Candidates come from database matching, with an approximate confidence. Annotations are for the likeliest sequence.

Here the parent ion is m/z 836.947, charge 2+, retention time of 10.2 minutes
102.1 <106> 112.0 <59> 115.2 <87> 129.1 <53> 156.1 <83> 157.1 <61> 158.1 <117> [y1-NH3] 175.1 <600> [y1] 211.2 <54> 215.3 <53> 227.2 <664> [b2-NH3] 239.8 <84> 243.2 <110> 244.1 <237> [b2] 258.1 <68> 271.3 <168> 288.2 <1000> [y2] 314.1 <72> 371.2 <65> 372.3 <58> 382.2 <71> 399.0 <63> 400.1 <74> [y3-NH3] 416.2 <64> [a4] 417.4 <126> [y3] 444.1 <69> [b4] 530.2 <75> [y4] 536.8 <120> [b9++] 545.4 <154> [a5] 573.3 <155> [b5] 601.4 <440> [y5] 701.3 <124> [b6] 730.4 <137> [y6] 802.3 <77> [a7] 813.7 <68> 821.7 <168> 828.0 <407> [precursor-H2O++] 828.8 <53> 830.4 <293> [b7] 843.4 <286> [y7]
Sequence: SRLSEQELEALELR
Posterior probability: 99%
Other contenders: none
Modifications: none
Theoretical neutral mass: 1671.8792 Da
Intensity explained: 77%
Bonds covered: 11 of 13
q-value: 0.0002
Stretches of unproven order: S1-R2, L3-S4

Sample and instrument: Enzyme: trypsin. Mass spectrometer: Orbitrap Fusion Lumos. Expect fragment mass errors of up to 0.5 m/z.